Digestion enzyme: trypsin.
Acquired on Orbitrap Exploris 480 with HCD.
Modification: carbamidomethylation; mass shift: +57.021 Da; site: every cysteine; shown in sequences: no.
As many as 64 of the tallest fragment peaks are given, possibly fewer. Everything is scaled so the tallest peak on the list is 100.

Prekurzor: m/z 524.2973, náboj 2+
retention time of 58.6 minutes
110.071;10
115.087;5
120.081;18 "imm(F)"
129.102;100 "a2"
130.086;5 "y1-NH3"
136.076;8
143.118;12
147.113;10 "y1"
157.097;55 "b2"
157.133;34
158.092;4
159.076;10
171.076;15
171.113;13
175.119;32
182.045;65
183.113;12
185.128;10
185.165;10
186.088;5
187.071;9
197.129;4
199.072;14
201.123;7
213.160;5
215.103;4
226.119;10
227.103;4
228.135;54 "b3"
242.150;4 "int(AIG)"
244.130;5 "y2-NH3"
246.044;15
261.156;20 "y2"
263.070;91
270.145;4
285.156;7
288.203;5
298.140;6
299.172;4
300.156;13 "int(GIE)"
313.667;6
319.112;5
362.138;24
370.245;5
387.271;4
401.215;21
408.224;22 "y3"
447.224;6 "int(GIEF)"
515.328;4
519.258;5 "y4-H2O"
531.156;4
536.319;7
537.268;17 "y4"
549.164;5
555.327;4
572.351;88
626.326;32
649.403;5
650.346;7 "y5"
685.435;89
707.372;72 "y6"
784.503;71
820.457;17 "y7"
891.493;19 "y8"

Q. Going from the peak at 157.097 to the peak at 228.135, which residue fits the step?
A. The peaks are 71.038 apart, matching alanine (A) with residue mass 71.037.

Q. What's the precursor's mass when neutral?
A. 1046.580 Da, calculated as (m/z − 1.00728) × 2.

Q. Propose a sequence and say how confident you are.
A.
1. GVAIGIEFNK (confidence 0.99)
Likely interfering peptide: DM[Oxidation]VIGQVLR [z=2] - y1 175.12, b2 263.07, y2 288.20, b3 362.14, y3 387.27, y4 515.33, y5 572.35, y6 685.44, y7 784.50